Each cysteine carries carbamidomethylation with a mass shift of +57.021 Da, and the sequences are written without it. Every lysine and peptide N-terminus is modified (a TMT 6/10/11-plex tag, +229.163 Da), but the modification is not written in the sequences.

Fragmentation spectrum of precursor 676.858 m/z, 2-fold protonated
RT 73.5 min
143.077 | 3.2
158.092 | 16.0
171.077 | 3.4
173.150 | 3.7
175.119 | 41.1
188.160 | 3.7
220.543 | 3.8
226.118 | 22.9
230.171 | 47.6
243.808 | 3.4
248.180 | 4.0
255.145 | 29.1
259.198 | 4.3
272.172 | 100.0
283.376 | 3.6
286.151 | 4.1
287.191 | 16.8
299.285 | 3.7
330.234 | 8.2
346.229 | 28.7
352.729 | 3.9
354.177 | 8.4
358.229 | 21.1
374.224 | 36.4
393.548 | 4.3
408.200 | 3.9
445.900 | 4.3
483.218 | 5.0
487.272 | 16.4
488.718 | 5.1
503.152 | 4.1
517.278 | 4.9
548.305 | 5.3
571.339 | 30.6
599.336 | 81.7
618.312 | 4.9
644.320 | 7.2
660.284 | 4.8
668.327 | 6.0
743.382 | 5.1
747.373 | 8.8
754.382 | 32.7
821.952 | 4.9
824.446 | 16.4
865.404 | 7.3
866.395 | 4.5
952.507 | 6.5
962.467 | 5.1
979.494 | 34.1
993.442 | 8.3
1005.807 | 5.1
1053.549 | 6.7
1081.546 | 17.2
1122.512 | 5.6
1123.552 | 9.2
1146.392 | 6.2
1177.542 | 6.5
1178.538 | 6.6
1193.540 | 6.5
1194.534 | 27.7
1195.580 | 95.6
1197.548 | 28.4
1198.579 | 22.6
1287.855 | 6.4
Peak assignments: 272.17 is y2; 599.34 is b4; 230.17 is whole tag; 175.12 is y1; 374.22 is b2; 979.49 is y8; 754.38 is y6; 571.34 is a4; 255.15 is y2-NH3; 346.23 is a2; 226.12 is int PQ; 1081.55 is b8; 287.19 is b1; 824.45 is b6; 158.09 is y1-NH3; 354.18 is int QPQ; 1053.55 is a8; 952.51 is b7; 962.47 is y8-NH3; 483.22 is int PQQE; 259.20 is a1
Putative IDs:
  GSPQPQQEPR [0.99]
PTMs: only the fixed ones | Theoretical neutral mass: 1351.7047 Da | Backbone bonds with an ion: 7 of 9 | Source protein: Protein transport protein Sec16B (SEC16B, Q96JE7) | Location: 54-63 | Measured neutral mass: 1351.701 Da | Order not shown by the fragments: P3-Q4, P5-Q6

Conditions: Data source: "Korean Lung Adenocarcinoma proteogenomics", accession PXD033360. Species of origin: Homo sapiens. The sample: material: lung tissue; clinical group: never-smoker lung adenocarcinoma without EGFR or ALK alteration; extract: tryptic peptides, high-pH reversed-phase fraction, global proteome; fraction: 14. Protease: trypsin. Instrument: Q Exactive, HCD.